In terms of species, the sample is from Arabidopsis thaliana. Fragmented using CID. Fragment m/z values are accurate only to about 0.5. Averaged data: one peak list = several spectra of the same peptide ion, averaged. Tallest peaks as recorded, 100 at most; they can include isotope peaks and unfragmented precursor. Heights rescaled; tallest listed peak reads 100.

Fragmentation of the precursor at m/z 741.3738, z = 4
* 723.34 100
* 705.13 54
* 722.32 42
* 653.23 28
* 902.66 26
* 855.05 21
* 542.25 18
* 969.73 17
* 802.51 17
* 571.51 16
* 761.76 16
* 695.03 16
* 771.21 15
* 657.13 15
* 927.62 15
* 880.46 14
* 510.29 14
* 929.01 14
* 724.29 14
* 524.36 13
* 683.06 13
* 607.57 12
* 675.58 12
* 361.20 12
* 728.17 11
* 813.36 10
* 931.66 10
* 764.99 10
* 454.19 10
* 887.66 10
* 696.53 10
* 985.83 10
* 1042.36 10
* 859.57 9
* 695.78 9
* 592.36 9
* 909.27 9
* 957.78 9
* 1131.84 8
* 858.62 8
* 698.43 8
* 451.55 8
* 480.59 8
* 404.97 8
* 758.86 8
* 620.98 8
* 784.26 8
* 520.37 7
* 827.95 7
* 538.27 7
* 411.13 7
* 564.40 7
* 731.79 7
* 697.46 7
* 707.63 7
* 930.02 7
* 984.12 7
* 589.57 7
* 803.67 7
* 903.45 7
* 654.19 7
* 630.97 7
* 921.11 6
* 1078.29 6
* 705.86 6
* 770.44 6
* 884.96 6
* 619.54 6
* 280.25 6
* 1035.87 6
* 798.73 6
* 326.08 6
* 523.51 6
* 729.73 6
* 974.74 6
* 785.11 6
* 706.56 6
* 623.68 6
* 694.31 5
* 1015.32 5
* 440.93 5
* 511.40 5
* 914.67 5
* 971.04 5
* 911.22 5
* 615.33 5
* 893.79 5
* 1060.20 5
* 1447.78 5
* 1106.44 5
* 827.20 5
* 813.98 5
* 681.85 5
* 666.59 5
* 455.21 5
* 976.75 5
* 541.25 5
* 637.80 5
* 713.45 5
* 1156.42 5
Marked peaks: 361.20: y3; 653.23: y5; 880.46: y7; 902.66: y16++; 984.12: y17++; 802.51: b11++; 929.01: b14++; 985.83: b15++; 1042.36: b16++; 654.19: y5 M+1
Assignment: (+304.21)-EQVFSTYSDNQPGVLIQVYEGER, probability 0.90
Formula: C124[13C]7H200N33[15N]O44
Matched intensity: 14%
Bonds covered: 8 of 22